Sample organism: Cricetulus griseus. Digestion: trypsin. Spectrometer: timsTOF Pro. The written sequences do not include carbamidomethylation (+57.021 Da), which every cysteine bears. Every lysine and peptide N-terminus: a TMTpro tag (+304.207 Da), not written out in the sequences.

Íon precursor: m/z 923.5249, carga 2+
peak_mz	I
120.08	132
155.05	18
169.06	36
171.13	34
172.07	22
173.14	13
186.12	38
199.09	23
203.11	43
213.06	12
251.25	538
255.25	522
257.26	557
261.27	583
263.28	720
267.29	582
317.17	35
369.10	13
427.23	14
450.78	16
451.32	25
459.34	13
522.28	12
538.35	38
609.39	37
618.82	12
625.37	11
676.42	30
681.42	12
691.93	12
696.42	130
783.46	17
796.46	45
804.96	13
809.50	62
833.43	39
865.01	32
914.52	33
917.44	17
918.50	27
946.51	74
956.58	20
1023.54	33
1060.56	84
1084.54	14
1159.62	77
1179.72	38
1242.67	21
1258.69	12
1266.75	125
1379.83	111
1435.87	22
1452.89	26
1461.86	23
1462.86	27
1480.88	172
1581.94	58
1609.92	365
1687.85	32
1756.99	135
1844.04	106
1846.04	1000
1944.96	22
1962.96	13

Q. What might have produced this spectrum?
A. EKLEASITEFA, 98%

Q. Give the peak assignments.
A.
796.46 → b9-H2O^2
914.52 → prec-H2O^2
1179.72 → b5
1266.75 → b6
1379.83 → b7
1452.89 → a8
1462.86 → b8-H2O
1480.88 → b8
1609.92 → b9
1756.99 → b10
1846.04 → prec
Likely interfering peptide: LGEDNINVVEGNEQFISASK/3 at m/z 924.49, with y1 451.32, y2 538.35, y3 609.39, y4 696.42, y5 809.50, b6 946.51, b7 1060.56, b8 1159.62, b9 1258.69, b13 1687.85, b15 1962.96